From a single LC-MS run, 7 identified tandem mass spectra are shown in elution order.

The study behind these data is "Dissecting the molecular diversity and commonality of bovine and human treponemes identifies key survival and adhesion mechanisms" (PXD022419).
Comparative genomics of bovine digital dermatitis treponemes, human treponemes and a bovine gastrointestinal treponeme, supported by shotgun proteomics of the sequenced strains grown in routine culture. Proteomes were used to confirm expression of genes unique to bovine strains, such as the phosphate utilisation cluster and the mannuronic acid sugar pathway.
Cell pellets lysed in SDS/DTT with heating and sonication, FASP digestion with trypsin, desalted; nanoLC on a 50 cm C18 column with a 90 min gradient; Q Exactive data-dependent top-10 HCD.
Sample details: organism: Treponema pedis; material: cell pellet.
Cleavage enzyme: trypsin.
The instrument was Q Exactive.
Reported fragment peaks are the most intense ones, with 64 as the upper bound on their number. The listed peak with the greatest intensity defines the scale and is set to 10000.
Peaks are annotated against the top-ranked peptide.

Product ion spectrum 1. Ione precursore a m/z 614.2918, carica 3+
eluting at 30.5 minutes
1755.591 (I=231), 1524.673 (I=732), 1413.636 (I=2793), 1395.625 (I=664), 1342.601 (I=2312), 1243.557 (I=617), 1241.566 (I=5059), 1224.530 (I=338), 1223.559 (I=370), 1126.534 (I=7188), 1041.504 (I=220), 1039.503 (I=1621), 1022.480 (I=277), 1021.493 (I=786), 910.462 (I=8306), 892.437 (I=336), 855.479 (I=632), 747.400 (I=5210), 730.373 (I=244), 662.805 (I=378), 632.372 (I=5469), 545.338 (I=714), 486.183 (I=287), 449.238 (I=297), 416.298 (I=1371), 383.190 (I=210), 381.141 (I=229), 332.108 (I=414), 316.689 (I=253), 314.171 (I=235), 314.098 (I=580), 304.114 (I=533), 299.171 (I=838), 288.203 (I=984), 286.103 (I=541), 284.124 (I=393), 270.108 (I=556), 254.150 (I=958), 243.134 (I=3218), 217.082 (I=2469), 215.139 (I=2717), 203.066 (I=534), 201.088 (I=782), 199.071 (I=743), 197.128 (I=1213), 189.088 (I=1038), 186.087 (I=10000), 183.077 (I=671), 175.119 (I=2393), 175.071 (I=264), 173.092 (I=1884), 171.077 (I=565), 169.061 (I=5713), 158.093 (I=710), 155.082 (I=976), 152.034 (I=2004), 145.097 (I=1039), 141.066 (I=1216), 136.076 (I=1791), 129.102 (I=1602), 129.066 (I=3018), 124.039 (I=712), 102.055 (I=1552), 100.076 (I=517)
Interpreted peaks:
y1 +R	175.119
y2 +L	288.203
y3 +K	416.298
y4 +E	545.338
y5 +S	632.372
y5^2+	316.689
y6 +D	747.400
y7 +Y	910.462
y8 +E	1039.503
y9 +S	1126.534
y10 +D	1241.566
y11 +T	1342.601
y12 +A	1413.636
b2 +GQ	186.087
b3 +L	299.171
y6-17	730.373
y8-18	1021.493
y8-17	1022.480
y10-18	1223.559
y10-17	1224.530
y11-18^2+	662.805
y12-18	1395.625
y13-18	1524.673
b2-17	169.061
a2	158.093
AT-28 internal	145.097
AT-18 internal	155.082
AT internal	173.092
DS-28 internal	175.071
EA-18 internal	183.077
TD-28 internal	189.088
TD-18 internal	199.071
EA internal	201.088
DS internal	203.066
LE-28 internal	215.139
TD internal	217.082
LE internal	243.134
TDS-18 internal	286.103
TDS internal	304.114
DSE-18 internal	314.098
LEA internal	314.171
DSE internal	332.108
imm E	102.055
imm Y	136.076
Best candidate: GQLEATDSEYDSEKLR
Estimated confidence: high, 99%
Formula: C76H121N21O32
Protein: Chaperonin GroEL (groEL, S5ZQ70)
Position in protein: 350-365

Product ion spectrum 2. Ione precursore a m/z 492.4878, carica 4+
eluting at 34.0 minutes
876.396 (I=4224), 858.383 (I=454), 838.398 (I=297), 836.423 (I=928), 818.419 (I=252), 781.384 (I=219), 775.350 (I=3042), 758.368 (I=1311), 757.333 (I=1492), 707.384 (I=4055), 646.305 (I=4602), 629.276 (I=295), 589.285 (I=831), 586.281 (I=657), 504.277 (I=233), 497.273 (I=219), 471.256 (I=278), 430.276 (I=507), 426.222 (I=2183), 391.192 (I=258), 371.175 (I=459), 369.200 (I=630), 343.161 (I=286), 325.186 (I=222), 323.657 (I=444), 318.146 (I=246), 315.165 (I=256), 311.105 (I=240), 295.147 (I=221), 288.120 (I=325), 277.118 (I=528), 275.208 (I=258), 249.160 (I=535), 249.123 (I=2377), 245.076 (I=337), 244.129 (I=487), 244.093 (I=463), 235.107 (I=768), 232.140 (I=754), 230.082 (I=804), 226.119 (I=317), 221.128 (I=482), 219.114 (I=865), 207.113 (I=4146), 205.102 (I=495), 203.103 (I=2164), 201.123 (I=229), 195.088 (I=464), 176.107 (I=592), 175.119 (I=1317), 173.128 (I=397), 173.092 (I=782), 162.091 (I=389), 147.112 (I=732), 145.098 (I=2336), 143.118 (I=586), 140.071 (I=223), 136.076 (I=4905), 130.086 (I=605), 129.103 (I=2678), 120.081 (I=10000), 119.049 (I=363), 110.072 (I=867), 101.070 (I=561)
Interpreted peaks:
y1 +R	175.119
y2 +G	232.140
y3 +H	369.200
y4 +G	426.222
y5 +Y	589.285
y5^2+	295.147
y6 +G	646.305
y6^2+	323.657
y7 +E	775.350
y8 +T	876.396
b2 +TA	173.092
b3 +D	288.120
b8	758.368
y4-17^2+	205.102
y6-17	629.276
y7-18	757.333
y8-18	858.383
b5-18	497.273
b8-17^2+	371.175
a2	145.098
GH internal	195.088
SF-28 internal	207.113
FT-28 internal	221.128
SF internal	235.107
DGA internal	244.093
DK internal	244.129
FT internal	249.123
ADK internal	315.165
VDGA internal	343.161
imm H	110.072
imm F	120.081
imm Y	136.076
Best candidate: TADKVDGAVSFTEGYGHGR
Estimated confidence: high, 99%
Formula: C84H127N25O30
Protein: Dentilisin component prtP like protein (prtP, S6A8U2)
Position in protein: 469-487

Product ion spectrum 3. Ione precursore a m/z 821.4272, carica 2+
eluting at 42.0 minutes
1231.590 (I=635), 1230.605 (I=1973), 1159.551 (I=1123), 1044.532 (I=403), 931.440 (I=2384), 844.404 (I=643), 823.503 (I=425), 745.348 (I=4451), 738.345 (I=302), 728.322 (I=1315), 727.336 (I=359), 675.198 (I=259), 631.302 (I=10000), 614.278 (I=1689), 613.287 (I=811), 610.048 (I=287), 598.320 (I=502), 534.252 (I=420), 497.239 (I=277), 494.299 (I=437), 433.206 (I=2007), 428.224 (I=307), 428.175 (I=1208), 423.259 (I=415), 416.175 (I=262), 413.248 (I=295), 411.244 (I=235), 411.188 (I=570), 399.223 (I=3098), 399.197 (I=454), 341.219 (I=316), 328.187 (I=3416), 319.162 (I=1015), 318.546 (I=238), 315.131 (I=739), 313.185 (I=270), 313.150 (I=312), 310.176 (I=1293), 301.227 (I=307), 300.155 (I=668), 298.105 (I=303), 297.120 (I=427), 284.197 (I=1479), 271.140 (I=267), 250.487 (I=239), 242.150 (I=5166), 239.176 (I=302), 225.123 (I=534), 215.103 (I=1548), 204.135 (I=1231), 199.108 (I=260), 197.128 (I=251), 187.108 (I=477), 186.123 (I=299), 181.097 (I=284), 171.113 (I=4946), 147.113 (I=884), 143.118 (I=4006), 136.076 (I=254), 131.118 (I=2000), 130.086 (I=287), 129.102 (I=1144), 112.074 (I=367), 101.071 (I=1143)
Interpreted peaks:
y1 +K	147.113
y2 +G	204.135
y3 +D	319.162
y4 +N	433.206
y5 +T	534.252
y6 +P	631.302
y7 +N	745.348
y9 +SV	931.440
y10 +L	1044.532
y11 +D	1159.551
y12 +A	1230.605
b2 +AV	171.113
b3 +L	284.197
b6 +QAD	598.320
y1-18	129.102
y1-17	130.086
y2-18	186.123
y2-17	187.108
y4-17	416.175
y6-18	613.287
y6-17	614.278
y7-18	727.336
y7-17	728.322
a2	143.118
PT-18 internal	181.097
PT internal	199.108
LQ internal	242.150
ADL internal	300.155
NPT internal	313.150
LQA internal	313.185
QAD internal	315.131
VLQ internal	341.219
PTND internal	428.175
imm Q	101.071
Best candidate: AVLQADLSVNPTNDGK
Estimated confidence: high, 99%
Formula: C69H116N20O26
Protein: Ribosome-recycling factor (frr, S6A1F4)
Position in protein: 81-96

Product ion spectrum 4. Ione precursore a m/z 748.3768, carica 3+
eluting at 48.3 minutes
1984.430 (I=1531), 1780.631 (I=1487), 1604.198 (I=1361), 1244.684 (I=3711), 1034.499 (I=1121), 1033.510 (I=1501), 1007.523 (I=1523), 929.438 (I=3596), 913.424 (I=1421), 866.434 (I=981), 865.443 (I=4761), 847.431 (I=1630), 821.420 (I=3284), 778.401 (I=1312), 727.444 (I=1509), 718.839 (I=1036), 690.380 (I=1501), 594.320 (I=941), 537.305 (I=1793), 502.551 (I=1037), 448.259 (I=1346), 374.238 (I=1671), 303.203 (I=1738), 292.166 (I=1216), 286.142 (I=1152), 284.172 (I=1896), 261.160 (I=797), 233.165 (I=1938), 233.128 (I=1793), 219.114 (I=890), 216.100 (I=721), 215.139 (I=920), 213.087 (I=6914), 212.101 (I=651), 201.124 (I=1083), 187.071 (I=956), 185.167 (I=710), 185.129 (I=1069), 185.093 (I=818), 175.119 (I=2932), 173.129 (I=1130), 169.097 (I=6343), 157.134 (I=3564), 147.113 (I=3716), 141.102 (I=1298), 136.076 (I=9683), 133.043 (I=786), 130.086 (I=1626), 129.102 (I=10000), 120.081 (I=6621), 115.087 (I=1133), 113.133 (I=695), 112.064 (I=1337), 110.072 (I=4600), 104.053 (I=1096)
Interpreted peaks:
y1 +K	147.113
y3 +GV	303.203
y4 +A	374.238
y5 +Y	537.305
y9	929.438
b2 +YK	292.166
b6	690.380
b7 +M	821.420
b9 +PD	1033.510
y1-18	129.102
y1-17	130.086
y9-64	865.443
imm M	104.053
imm Y	136.076
Best candidate: YKGEVLMPDPAISGTM(+15.99)YAGVK
Estimated confidence: fairly high, 90%
Formula: C100H159N23O31S2
Protein: ABC transporter periplasmic substrate-binding protein (TPE_0248, S6A7V5)
Position in protein: 194-214

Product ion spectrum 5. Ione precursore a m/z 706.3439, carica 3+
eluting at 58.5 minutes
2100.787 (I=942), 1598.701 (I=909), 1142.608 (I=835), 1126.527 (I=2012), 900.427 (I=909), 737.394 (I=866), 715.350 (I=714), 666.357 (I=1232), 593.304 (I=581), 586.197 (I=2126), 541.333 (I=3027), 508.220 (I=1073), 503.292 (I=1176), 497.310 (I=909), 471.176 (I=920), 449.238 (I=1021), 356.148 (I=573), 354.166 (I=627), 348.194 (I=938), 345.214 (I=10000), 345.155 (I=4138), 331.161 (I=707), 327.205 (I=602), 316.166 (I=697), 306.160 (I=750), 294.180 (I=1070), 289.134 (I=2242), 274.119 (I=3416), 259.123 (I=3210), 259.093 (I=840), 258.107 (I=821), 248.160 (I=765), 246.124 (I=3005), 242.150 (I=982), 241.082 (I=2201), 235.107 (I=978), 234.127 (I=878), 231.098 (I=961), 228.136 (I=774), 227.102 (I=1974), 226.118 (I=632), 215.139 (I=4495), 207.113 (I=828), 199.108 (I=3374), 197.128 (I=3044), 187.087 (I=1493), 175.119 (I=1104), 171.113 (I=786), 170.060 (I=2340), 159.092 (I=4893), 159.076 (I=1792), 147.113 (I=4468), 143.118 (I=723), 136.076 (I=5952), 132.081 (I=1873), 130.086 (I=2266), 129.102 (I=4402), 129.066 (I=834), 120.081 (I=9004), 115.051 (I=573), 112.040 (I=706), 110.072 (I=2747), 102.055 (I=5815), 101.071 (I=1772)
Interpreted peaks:
y1 +K	147.113
y2 +T	248.160
y3 +P	345.214
y5 +PV	541.333
y8 +EDD	900.427
y10 +PE	1126.527
b2 +SW	274.119
b3 +A	345.155
b4 +Y	508.220
y1-18	129.102
y1-17	130.086
y3-18	327.205
a2	246.124
PVP internal	294.180
AYI internal	348.194
PEEDD internal	586.197
imm Q	101.071
imm E	102.055
imm Y	136.076
imm W	159.092
Best candidate: SWAYILQEPEEDDPVPTK
Estimated confidence: high, 98%
Formula: C96H141N21O33
Protein: V-type ATPase 116 kDa subunit (TPE_1796, S5ZVG0)
Position in protein: 285-302

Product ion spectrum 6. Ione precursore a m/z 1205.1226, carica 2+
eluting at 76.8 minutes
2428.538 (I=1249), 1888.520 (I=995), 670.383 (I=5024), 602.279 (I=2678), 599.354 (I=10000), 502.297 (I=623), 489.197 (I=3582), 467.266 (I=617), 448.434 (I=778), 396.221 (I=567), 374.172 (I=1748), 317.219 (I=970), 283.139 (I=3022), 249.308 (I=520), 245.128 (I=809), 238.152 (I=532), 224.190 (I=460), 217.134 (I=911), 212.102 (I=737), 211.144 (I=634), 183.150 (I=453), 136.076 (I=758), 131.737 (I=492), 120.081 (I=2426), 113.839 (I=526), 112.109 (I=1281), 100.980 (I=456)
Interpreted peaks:
y3 +LGK	317.219
y5 +NA	502.297
y6 +P	599.354
y7 +A	670.383
b2 +LP	211.144
b5 +FED	602.279
a2	183.150
PN internal	212.102
PF-28 internal	217.134
PF internal	245.128
APN internal	283.139
PFE internal	374.172
IAPN internal	396.221
PFED internal	489.197
imm F	120.081
imm Y	136.076
Best candidate: LPFEDIGDGISYTFAIAPNALGK
Estimated confidence: fairly high, 90%
Formula: C112H169N25O34

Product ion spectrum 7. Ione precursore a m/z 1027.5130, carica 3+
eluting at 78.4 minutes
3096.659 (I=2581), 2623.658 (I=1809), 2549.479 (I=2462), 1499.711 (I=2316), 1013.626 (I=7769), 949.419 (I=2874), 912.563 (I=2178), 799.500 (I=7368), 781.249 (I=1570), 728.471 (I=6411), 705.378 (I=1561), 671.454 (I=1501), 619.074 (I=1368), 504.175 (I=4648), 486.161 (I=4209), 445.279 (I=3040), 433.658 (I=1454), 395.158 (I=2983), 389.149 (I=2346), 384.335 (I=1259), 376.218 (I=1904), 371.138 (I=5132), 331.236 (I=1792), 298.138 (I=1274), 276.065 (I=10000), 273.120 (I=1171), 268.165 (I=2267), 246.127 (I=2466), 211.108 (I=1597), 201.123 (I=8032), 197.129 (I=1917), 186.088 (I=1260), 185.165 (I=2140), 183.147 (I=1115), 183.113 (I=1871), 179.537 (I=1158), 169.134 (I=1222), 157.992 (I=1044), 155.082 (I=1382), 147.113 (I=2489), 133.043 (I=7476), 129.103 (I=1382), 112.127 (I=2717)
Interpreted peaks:
y1 +K	147.113
y3 +AL	331.236
y4 +N	445.279
y6 +LL	671.454
y7 +G	728.471
y8 +A	799.500
y10 +TL	1013.626
b3 +EVC(+57.02)	389.149
b4 +D	504.175
y1-18	129.103
b2-18	211.108
b3-18	371.138
b4-18	486.161
a2	201.123
PV-28 internal	169.134
QG internal	186.088
PV internal	197.129
C(+57.02)D internal	276.065
imm C(cam)	133.043
Best candidate: EVC(+57.02)DIPVWHDDAQGTAC(+57.02)ITLAGLLNALK
Estimated confidence: fairly high, 90%
Formula: C134H214N36O43S2
Protein: Malate dehydrogenase (TPE_1890, S6A8T0)
Position in protein: 194-221